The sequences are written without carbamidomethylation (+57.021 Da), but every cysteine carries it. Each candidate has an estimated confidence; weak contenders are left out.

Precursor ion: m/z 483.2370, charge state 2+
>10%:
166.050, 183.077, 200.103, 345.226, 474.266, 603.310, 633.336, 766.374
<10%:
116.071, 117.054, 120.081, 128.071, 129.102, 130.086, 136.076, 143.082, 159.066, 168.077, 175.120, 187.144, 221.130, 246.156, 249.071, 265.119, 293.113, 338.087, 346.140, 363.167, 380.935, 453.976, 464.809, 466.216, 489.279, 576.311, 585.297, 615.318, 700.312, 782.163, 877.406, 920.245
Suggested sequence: AQYEEVAR
How sure: 0.99
Other contenders: nothing close
Mods: none | Chemical formula: C41H64N12O15 | Calculated mass: 964.4614 Da | Explained intensity: 73% | Protein: Keratin, type II cuticular Hb4 (KRT84, Q9NSB2) | Position in protein: 339-346 | Precursor neutral mass: 964.459 Da | Stretches of unproven order: A1-Q2
Annotation: imm. Y = 136.076; y1 = 175.120; b2-NH3 = 183.077; b2 = 200.103; y2 = 246.156; int YE-CO = 265.119; int YE = 293.113; y3 = 345.226; b3-NH3 = 346.140; b3 = 363.167; y4 = 474.266; y5-H2O = 585.297; y5 = 603.310; y6 = 766.374; y7-NH3 = 877.406

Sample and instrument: The sample derives from Homo sapiens. Protease for the digest: trypsin. These are HCD spectra.